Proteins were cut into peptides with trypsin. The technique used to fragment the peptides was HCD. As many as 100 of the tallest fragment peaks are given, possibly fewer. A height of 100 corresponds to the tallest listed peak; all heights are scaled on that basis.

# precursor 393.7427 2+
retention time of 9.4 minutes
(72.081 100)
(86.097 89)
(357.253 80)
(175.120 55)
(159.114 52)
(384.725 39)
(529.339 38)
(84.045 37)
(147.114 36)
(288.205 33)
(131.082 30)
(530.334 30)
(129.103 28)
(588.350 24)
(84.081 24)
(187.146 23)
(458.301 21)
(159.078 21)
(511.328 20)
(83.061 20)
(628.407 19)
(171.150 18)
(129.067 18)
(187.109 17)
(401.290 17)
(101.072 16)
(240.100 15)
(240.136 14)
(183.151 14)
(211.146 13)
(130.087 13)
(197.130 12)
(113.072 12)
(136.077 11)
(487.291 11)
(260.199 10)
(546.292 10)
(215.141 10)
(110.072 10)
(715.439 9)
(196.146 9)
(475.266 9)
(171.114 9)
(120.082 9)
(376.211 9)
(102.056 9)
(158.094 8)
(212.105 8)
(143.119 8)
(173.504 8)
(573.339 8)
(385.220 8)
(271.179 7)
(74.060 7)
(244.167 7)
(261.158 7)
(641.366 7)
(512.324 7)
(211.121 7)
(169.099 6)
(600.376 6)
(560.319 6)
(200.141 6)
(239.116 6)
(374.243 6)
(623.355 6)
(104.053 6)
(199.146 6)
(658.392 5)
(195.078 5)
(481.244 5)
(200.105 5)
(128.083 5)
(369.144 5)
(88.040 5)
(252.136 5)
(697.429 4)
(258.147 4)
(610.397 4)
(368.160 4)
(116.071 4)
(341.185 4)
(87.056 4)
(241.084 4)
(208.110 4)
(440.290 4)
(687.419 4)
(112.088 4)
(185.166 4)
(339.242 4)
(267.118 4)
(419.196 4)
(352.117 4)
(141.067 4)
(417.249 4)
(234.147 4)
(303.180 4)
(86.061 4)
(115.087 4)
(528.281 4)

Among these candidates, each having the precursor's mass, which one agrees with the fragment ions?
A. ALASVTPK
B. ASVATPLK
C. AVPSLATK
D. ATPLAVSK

B, which is ASVATPLK. Matching the b and y ions to the spectrum gives 3 for A, 9 for B, 3 for C and 3 for D.

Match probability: 99%
Explained peaks: 147.11 = y1, 260.20 = y2, 357.25 = y3, 458.30 = y4, 529.34 = y5, 628.41 = y6, 715.44 = y7, 159.08 = b2, 258.15 = b3, 129.10 = y1-H2O, 130.09 = y1-NH3, 339.24 = y3-H2O, 440.29 = y4-H2O, 511.33 = y5-H2O, 610.40 = y6-H2O, 697.43 = y7-H2O, 141.07 = b2-H2O, 240.14 = b3-H2O, 131.08 = a2, 72.08 = V immonium, 74.06 = T immonium, 84.08 = K-NH3 immonium, 86.10 = L/I immonium